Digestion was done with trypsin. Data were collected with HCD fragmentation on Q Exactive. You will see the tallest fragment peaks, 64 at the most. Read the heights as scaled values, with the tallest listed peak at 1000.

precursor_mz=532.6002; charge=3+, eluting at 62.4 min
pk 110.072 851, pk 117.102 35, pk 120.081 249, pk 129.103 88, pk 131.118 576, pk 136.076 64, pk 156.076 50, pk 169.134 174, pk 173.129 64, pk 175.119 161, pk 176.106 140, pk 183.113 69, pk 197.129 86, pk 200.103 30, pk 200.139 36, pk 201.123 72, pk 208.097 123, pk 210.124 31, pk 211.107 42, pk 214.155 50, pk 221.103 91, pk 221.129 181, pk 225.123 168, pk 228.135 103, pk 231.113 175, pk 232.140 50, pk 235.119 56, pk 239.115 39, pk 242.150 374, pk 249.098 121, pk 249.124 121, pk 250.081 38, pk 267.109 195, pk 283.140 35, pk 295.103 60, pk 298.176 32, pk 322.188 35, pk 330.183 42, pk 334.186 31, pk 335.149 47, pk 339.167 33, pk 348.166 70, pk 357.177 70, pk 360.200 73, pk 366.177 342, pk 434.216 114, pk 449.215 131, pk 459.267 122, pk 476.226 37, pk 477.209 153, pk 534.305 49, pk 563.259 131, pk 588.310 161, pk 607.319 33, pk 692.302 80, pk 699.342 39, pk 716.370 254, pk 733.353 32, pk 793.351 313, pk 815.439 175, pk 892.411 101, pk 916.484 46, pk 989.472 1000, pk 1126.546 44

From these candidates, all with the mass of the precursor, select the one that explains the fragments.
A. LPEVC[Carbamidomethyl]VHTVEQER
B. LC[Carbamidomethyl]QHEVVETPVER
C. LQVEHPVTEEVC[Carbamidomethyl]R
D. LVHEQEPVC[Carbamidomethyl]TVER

C. Number of matched b and y ions: 1 for A, 1 for B, 10 for C and 3 for D.

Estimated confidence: 0.99
Annotation:
* 175.119 = y1
* 335.149 = y2
* 434.216 = y3
* 563.259 = y4
* 692.302 = y5
* 793.351 = y6
* 892.411 = y7
* 989.472 = y8
* 242.150 = b2
* 607.319 = b5
* 225.123 = b2-NH3
* 214.155 = a2
* 169.134 = int PV-CO
* 173.129 = int VT-CO
* 183.113 = int VT-H2O
* 197.129 = int PV
* 200.139 = int QV-CO
* 201.123 = int VT
* 228.135 = int QV
* 235.119 = int HP
* 239.115 = int EH-CO
* 249.098 = int EH-H2O
* 267.109 = int EH
* 298.176 = int PVT
* 334.186 = int HPV
* 339.167 = int QVE-H2O
* 348.166 = int VEH-H2O
* 357.177 = int QVE
* 366.177 = int VEH
* 110.072 = Imm-H